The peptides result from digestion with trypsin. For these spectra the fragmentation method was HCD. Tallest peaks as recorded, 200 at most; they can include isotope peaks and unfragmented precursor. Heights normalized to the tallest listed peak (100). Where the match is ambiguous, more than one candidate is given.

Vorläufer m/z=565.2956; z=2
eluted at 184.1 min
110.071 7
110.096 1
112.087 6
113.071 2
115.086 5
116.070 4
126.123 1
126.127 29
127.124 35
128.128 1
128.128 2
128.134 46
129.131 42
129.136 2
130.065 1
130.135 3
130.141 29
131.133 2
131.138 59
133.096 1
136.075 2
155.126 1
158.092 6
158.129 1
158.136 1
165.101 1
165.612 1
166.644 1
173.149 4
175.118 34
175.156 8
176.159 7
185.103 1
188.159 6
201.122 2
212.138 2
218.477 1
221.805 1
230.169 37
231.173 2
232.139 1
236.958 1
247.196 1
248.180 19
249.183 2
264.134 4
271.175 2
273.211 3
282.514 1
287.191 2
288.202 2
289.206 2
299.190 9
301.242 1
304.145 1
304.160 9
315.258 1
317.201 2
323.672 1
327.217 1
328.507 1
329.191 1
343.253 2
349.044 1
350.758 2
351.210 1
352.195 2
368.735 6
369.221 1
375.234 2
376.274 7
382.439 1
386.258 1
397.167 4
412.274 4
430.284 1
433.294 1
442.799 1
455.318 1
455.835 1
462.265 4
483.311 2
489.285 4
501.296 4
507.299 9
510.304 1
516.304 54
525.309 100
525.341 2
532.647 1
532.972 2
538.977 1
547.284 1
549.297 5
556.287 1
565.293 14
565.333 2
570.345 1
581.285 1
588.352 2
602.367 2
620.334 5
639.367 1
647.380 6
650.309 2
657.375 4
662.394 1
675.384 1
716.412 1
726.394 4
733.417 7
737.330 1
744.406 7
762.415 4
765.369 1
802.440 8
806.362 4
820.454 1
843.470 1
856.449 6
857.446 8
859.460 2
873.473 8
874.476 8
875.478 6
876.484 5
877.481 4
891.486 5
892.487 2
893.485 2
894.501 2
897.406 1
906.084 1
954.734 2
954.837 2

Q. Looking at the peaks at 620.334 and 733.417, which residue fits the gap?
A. The peaks are 113.083 apart, matching leucine or isoleucine (L/I) with residue mass 113.084.

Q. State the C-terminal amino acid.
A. That is arginine (R).

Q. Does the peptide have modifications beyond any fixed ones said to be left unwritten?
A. Yes, a TMT 6/10/11-plex tag on the N-terminus and phosphorylation on S1.

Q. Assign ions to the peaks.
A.
175.118  y1 +R
288.202  y2 +I
375.234  y3 +S
462.265  y4 +S
549.297  y5 +S
620.334  y6 +A
733.417  y7 +L
397.167  b1 +(+229.16)-S(+79.97)
581.285  b3 +LA
158.092  y1-NH3
271.175  y2-NH3
412.274  b2-H3PO4
483.311  b3-H3PO4
570.345  b4-H3PO4
650.309  b4-H2O
657.375  b5-H3PO4
744.406  b6-H3PO4
516.304  precursor-H3PO4^2+
556.287  precursor-H2O^2+
565.293  precursor^2+
112.087  imm R-NH3
230.169  intact tag
126.123  reporter
126.127  reporter
127.124  reporter
128.128  reporter
128.128  reporter
128.134  reporter
129.131  reporter
129.136  reporter
130.135  reporter
130.141  reporter
131.133  reporter
131.138  reporter
231.173  intact tag isotope

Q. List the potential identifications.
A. {"(+229.16)-S(+79.97)LASSSIR": "99%"}

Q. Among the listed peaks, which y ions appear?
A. y1, y2, y3, y4, y5, y6 and y7.